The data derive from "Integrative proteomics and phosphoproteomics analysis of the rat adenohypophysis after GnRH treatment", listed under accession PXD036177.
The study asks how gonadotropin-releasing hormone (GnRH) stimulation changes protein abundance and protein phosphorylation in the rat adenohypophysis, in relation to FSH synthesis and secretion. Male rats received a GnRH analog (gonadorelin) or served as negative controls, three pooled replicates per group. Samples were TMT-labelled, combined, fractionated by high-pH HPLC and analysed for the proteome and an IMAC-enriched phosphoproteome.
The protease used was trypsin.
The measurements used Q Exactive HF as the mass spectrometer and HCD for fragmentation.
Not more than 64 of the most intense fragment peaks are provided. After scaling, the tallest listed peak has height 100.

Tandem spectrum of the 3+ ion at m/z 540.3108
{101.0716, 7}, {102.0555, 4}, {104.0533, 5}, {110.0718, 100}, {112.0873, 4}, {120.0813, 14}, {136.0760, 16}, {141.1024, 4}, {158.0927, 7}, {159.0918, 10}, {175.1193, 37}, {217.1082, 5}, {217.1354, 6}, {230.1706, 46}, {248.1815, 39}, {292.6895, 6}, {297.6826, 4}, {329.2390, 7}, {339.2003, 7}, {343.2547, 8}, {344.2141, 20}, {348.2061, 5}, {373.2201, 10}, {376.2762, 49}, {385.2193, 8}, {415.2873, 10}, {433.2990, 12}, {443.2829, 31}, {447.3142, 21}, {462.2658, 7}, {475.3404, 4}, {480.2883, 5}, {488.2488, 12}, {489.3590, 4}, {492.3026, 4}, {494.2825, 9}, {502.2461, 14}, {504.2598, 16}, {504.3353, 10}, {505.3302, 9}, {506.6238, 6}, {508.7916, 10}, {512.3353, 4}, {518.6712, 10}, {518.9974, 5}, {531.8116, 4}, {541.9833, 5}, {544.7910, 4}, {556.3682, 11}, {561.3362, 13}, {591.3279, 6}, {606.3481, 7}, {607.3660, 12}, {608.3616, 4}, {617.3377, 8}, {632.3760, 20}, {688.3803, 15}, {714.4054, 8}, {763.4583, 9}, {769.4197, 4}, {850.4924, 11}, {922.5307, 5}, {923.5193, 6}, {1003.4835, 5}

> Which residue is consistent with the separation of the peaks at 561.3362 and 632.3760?
Subtraction gives 71.0398, which matches the residue mass of alanine (A) (71.0371).

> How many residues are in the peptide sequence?
Number of residues: 13.

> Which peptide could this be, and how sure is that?
(+229.16)-YTLVGSHAVSSLR
Conf.: firm
Close rivals: none

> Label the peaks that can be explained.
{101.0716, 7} [none], {102.0555, 4} [none], {104.0533, 5} [none], {110.0718, 100} [immonium H], {112.0873, 4} [immonium R-17], {120.0813, 14} [none], {136.0760, 16} [immonium Y], {141.1024, 4} [none], {158.0927, 7} [y1-17], {159.0918, 10} [none], {175.1193, 37} [y1], {217.1082, 5} [none], {217.1354, 6} [none], {230.1706, 46} [tag ion], {248.1815, 39} [none], {292.6895, 6} [none], {297.6826, 4} [none], {329.2390, 7} [none], {339.2003, 7} [none], {343.2547, 8} [none], {344.2141, 20} [none], {348.2061, 5} [none], {373.2201, 10} [none], {376.2762, 49} [none], {385.2193, 8} [y7^2], {415.2873, 10} [none], {433.2990, 12} [none], {443.2829, 31} [none], {447.3142, 21} [none], {462.2658, 7} [y4], {475.3404, 4} [none], {480.2883, 5} [none], {488.2488, 12} [none], {489.3590, 4} [none], {492.3026, 4} [none], {494.2825, 9} [b2], {502.2461, 14} [none], {504.2598, 16} [none], {504.3353, 10} [none], {505.3302, 9} [none], {506.6238, 6} [none], {508.7916, 10} [none], {512.3353, 4} [none], {518.6712, 10} [none], {518.9974, 5} [none], {531.8116, 4} [none], {541.9833, 5} [none], {544.7910, 4} [none], {556.3682, 11} [none], {561.3362, 13} [y5], {591.3279, 6} [none], {606.3481, 7} [none], {607.3660, 12} [b3], {608.3616, 4} [none], {617.3377, 8} [none], {632.3760, 20} [y6], {688.3803, 15} [none], {714.4054, 8} [none], {763.4583, 9} [b5], {769.4197, 4} [none], {850.4924, 11} [b6], {922.5307, 5} [none], {923.5193, 6} [none], {1003.4835, 5} [none]

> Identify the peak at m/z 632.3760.
m/z 632.3760 corresponds to y6, i.e. the last 6 residues (AVSSLR), charge 1+.

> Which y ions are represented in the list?
y1, y4, y5, y6 and y7.

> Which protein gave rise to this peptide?
Otoferlin (Otof, Q9ERC5), residues 1230 to 1242 (shared; other genes: 1).